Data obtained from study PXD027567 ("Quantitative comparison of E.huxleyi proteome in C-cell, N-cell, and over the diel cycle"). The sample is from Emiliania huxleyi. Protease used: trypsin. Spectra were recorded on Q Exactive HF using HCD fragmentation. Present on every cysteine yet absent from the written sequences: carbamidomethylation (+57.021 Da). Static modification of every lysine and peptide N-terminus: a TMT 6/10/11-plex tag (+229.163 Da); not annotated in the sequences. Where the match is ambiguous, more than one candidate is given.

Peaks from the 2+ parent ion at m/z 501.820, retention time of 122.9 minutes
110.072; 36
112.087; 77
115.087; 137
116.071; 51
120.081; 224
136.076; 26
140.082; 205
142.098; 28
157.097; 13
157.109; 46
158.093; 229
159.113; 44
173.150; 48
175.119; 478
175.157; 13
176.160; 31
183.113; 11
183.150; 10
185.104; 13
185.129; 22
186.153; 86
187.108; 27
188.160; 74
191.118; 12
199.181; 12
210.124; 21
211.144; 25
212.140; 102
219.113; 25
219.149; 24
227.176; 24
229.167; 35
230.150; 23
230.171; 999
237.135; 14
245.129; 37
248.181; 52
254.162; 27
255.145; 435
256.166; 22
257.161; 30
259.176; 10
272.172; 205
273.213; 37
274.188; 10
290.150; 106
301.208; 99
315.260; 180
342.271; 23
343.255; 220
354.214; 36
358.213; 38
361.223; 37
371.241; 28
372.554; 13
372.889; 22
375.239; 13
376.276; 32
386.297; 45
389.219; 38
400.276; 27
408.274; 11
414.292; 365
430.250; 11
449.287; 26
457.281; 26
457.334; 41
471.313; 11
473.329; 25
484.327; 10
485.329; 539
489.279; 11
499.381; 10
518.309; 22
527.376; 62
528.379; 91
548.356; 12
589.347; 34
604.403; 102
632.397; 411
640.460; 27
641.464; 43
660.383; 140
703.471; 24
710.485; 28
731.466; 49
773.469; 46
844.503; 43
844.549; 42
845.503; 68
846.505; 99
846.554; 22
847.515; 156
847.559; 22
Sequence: IAAFVPR
Chance of being right: 99%
Modifications: only the fixed ones; Elemental formula: C45[13C]4H80N11[15N]O10; Matched intensity: 67%; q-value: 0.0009; From protein: 40S ribosomal protein S23 (EMIHUDRAFT_433073, R1BDA5); Location: 83-89; Observed mass: 1001.625 Da
Explained peaks: 112.087 -> Imm-R-NH3 | 120.081 -> Imm-F | 157.109 -> y1-H2O | 158.093 -> y1-NH3 | 175.119 -> y1 | 191.118 -> int AF-CO | 219.113 -> int AF | 230.171 -> intact tag | 254.162 -> y2-H2O | 255.145 -> y2-NH3 | 272.172 -> y2 | 290.150 -> int AAF | 315.260 -> a1 | 343.255 -> b1 | 354.214 -> y3-NH3 | 371.241 -> y3 | 386.297 -> a2 | 389.219 -> int AAFV | 414.292 -> b2 | 457.334 -> a3 | 485.329 -> b3 | 518.309 -> y4 | 589.347 -> y5 | 604.403 -> a4 | 632.397 -> b4 | 660.383 -> y6 | 703.471 -> a5 | 731.466 -> b5